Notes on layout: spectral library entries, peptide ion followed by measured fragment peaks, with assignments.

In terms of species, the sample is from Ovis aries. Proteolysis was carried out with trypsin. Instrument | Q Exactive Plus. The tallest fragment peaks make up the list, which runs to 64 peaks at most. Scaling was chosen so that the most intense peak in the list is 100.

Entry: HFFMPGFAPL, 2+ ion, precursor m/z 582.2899
{84.045, 6}
{84.081, 4}
{86.097, 49} "immonium L/I"
{101.071, 2}
{102.055, 5}
{110.071, 17} "immonium H"
{120.081, 28} "immonium F"
{129.102, 3}
{136.076, 2}
{141.102, 3} "internal-AP-CO"
{155.081, 2} "internal-PG"
{169.097, 3} "internal-AP"
{175.119, 9}
{183.149, 3}
{185.165, 3}
{199.180, 2}
{201.123, 6}
{217.133, 2}
{229.117, 4}
{229.154, 100} "y_2"
{242.150, 2}
{243.132, 2}
{257.139, 8} "a_2"
{274.155, 2}
{285.134, 18} "b_2"
{290.146, 3}
{295.144, 2} "internal-FF"
{300.191, 4} "y_3"
{302.149, 5} "internal-PGF"
{319.174, 2}
{356.173, 3}
{373.187, 4} "internal-PGFA"
{402.247, 2}
{404.188, 4}
{414.191, 19} "b_3-H2O"
{416.178, 3}
{432.203, 15} "b_3"
{458.219, 2}
{473.284, 5}
{482.250, 3}
{510.245, 4}
{517.274, 11}
{535.247, 4} "a_4"
{563.242, 10} "b_4"
{586.366, 4}
{616.341, 14}
{629.319, 3}
{657.314, 5}
{658.305, 5}
{714.429, 3}
{717.315, 8} "b_6"
{729.425, 9}
{733.346, 2}
{771.383, 3}
{785.463, 3}
{788.349, 2}
{804.383, 4}
{836.395, 2} "a_7"
{842.510, 3}
{864.389, 4} "b_7"
{900.430, 6}
{907.433, 2} "a_8"
{935.425, 3} "b_8"
{1013.519, 2}
Est. probability: 99%

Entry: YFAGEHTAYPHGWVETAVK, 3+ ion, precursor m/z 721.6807
{155.082, 7}
{159.077, 8}
{159.092, 19} "immonium W"
{173.128, 9}
{175.119, 19}
{199.181, 11}
{201.124, 8} "y_4-NH3^2"
{226.155, 9}
{233.165, 6}
{244.093, 8}
{244.166, 32}
{246.181, 10} "y_2"
{272.160, 21} "internal-TAV"
{278.115, 8}
{283.144, 67} "a_2"
{301.187, 47}
{311.138, 19} "b_2"
{313.128, 16}
{341.217, 10}
{343.200, 13}
{386.242, 10}
{396.226, 7}
{414.231, 11}
{418.264, 9} "y_4"
{460.199, 9}
{478.209, 7}
{487.267, 32}
{496.213, 10}
{553.276, 10}
{567.243, 9}
{574.295, 12}
{646.377, 8} "y_6"
{704.352, 7}
{705.310, 7}
{706.333, 7} "internal-PHGWVE"
{730.309, 11}
{753.391, 10}
{759.840, 9}
{760.354, 7}
{809.388, 7}
{832.458, 8} "y_7"
{839.388, 11}
{840.417, 31}
{877.381, 17} "b_8"
{878.401, 14}
{883.344, 12}
{889.477, 24} "y_8"
{891.459, 7}
{895.430, 22}
{927.452, 100}
{982.465, 21}
{1002.453, 13}
{1026.525, 66}
{1040.446, 16} "b_9"
{1083.475, 7}
{1095.557, 8}
{1097.560, 51}
{1113.656, 12}
{1123.589, 25} "y_10"
{1168.596, 44}
{1184.516, 9}
{1215.582, 8}
{1286.654, 7} "y_11"
{1357.707, 7}
Est. probability: 99%